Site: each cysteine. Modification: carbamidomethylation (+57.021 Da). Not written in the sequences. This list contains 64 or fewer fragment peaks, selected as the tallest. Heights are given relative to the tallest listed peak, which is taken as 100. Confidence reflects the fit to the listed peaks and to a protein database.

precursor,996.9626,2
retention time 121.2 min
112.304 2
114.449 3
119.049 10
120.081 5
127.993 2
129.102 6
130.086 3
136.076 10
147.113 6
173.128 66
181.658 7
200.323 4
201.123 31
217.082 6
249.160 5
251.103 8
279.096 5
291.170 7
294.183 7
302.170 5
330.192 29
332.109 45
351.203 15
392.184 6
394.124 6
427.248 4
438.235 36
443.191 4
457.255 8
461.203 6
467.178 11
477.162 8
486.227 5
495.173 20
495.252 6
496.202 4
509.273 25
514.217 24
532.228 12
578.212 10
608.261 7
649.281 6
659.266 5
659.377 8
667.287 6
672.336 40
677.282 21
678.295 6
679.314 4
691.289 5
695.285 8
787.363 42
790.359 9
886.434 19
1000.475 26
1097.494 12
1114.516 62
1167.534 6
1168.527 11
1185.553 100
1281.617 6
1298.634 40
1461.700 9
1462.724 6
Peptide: TVTDDYLANNVDYASGFK [0.99]
Modifications: none; Formula: C88H129N21O32; Monoisotopic mass: 1991.9113 Da; Mass error: -0.3 ppm; Explained intensity: 80%; Bonds covered: 15 of 17; Protein match: Beta-carbonic anhydrase 1 (mtcA1, P9WPJ7); Stretches of unproven order: T1-V2
Labelled peaks:
112.304 2 = ?
114.449 3 = ?
119.049 10 = ?
120.081 5 = immonium F
127.993 2 = ?
129.102 6 = y1-H2O
130.086 3 = y1-NH3
136.076 10 = immonium Y
147.113 6 = y1
173.128 66 = a2
181.658 7 = ?
200.323 4 = ?
201.123 31 = b2
217.082 6 = int. TD
249.160 5 = ?
251.103 8 = int. DY-CO
279.096 5 = int. DY
291.170 7 = ?
294.183 7 = y2
302.170 5 = b3
330.192 29 = ?
332.109 45 = int. TDD
351.203 15 = y3
392.184 6 = int. DYL
394.124 6 = int. DDY
427.248 4 = ?
438.235 36 = y4
443.191 4 = int. NNVD
457.255 8 = ?
461.203 6 = ?
467.178 11 = ?
477.162 8 = ?
486.227 5 = ?
495.173 20 = int. TDDY
495.252 6 = ?
496.202 4 = ?
509.273 25 = y5
514.217 24 = b5-H2O
532.228 12 = b5
578.212 10 = ?
608.261 7 = ?
649.281 6 = ?
659.266 5 = ?
659.377 8 = ?
667.287 6 = ?
672.336 40 = y6
677.282 21 = b6-H2O
678.295 6 = ?
679.314 4 = ?
691.289 5 = ?
695.285 8 = b6
787.363 42 = y7
790.359 9 = b7-H2O
886.434 19 = y8
1000.475 26 = y9
1097.494 12 = y10-NH3
1114.516 62 = y10
1167.534 6 = y11-H2O
1168.527 11 = y11-NH3
1185.553 100 = y11
1281.617 6 = y12-NH3
1298.634 40 = y12
1461.700 9 = y13
1462.724 6 = ?

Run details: The analysed material came from Mycobacterium tuberculosis H37Rv. Proteins were cut into peptides with trypsin. The instrument in this experiment was Orbitrap Eclipse.